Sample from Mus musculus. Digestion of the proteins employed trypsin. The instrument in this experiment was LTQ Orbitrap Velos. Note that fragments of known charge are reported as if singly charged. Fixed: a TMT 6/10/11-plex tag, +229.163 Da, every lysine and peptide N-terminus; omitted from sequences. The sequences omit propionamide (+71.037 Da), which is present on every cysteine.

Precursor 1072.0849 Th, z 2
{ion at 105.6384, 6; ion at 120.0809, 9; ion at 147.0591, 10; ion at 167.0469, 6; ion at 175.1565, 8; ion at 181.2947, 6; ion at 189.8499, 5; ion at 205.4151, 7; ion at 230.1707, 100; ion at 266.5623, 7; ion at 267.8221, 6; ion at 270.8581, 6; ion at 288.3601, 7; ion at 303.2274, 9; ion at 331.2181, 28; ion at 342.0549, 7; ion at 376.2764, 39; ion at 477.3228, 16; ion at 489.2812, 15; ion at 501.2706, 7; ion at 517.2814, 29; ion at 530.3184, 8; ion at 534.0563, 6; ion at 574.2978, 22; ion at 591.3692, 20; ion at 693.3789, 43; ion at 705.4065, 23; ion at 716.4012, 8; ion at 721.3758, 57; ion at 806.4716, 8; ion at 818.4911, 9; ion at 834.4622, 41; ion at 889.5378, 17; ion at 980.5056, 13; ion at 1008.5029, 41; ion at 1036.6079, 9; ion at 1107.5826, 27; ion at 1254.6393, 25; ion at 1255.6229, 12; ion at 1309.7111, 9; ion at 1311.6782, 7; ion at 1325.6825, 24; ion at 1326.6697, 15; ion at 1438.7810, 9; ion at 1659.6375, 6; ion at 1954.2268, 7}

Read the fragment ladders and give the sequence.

A precursor at m/z 1072.0849 with charge 2+ means a neutral mass of 2142.155 Da.

The y ions, taken from the C-terminus, build up from water plus a proton (19.018):
y1 376.2764: +357.2586 = K(+229.16)
y2 477.3228: +101.0464 = T
y3 591.3692: +114.0464 = N
y4 705.4065: +114.0373 = N
y5 818.4911: +113.0846 = L/I
y6 889.5378: +71.0467 = A
y7 1036.6079: +147.0701 = F
y9 1309.7111: +273.1032 = possibly C(+71.04) + V, or S + W (order not shown)
Step from the final y ion to the whole peptide (MH+): 833.45 = a gap, not read here

The b ions, taken from the N-terminus, build up from a proton (1.007):
b1 331.2181: +330.2108 = T with the terminal +229.16
b? 517.2814: +186.0633 = possibly W, or A + D, or E + G (order not shown)
b? 574.2978: +57.0164 = G
b? 721.3758: +147.0780 = F
b? 834.4622: +113.0864 = L/I
b? 1008.5029: +174.0407 = C(+71.04)
b? 1107.5826: +99.0797 = V
b? 1254.6393: +147.0567 = F
b? 1325.6825: +71.0432 = A
b? 1438.7810: +113.0985 = L/I

These steps get as far as T<gap 186.0633>GFLCVFALNNTK, leaving the gaps open. Read L as L or I.

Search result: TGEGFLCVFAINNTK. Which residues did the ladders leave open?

186.0633 Da is GE, whose residues add up to 186.064.
Peptide mass: 2142.155 Da (calculated).

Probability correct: 0.99
Labelled peaks:
y1 376.2764
y2 477.3228
y3 591.3692
y4 705.4065
y5 818.4911
y6 889.5378
y7 1036.6079
y9 1309.7111
b1 331.2181
b3 517.2814
b4 574.2978
b5 721.3758
b6 834.4622
b7 1008.5029
b8 1107.5826
b9 1254.6393
b10 1325.6825
b11 1438.7810
a1 303.2274
a3 489.2812
a5 693.3789
a7 980.5056
imm. F 120.0809
whole tag 230.1707